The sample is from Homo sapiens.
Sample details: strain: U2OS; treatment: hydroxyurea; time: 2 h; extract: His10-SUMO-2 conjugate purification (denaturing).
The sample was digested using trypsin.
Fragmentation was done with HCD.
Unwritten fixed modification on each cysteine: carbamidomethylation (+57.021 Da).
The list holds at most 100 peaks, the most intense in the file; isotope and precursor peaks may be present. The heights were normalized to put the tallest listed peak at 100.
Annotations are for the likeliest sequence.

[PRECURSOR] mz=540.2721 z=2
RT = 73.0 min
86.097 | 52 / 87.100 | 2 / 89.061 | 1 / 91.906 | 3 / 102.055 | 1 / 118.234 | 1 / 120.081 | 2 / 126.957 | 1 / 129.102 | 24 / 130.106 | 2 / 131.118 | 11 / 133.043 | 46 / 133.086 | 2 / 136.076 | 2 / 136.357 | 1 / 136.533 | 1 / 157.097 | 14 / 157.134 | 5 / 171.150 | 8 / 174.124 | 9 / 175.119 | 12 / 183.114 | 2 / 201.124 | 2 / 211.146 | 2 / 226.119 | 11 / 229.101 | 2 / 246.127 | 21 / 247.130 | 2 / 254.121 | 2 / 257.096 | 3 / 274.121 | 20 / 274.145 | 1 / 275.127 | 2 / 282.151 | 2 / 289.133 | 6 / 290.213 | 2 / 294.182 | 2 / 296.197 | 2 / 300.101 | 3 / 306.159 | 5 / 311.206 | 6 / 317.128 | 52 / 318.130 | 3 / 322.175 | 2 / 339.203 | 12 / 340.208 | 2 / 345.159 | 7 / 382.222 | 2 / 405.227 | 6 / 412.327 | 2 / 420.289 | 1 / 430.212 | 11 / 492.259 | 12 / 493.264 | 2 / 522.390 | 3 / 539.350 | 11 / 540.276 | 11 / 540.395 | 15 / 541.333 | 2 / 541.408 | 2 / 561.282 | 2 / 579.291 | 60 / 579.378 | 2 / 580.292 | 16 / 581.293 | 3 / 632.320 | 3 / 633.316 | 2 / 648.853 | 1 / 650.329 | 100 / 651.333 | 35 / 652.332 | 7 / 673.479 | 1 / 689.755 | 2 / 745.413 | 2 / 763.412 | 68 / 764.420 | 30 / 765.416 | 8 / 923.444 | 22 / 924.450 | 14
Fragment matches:
* 650.329 = y6
* 763.412 = y7
* 579.291 = y5
* 86.097 = L/I immonium
* 317.128 = b2
* 133.043 = C(cam) immonium
* 651.333 = y6+i
* 764.420 = y7+i
* 129.102 = a1
* 923.444 = y8
* 246.127 = internal CL-CO
* 274.121 = internal CL
* 580.292 = y5+i
* 157.097 = b1
* 924.450 = y8+i
* 175.119 = y1
* 492.259 = y4
* 430.212 = b3
* 652.332 = y6+2i
* 345.159 = internal CLA
* 289.133 = a2
* 405.227 = y3
* 306.159 = y2
* 318.130 = b2+i
* 632.320 = y6-H2O
* 581.293 = y5+2i
* 247.130 = internal CL-CO+i
* 493.264 = y4+i
* 561.282 = y5-H2O
* 130.106 = a1+i
* 87.100 = L/I immonium+i
* 275.127 = internal CL+i
Peptide call: [Carbamyl]-LCLASSVMR
Confidence: 99%
Next best: none
Calculated monoisotopic mass: 1078.5263 Da; Explained intensity: 79%; Cleavages seen: 8 of 8; Source protein: Bromodomain-containing protein 8 (BRD8, Q9H0E9); Position in protein: 25-33; Observed mass: 1078.530 Da; Residues the ladder does not order: none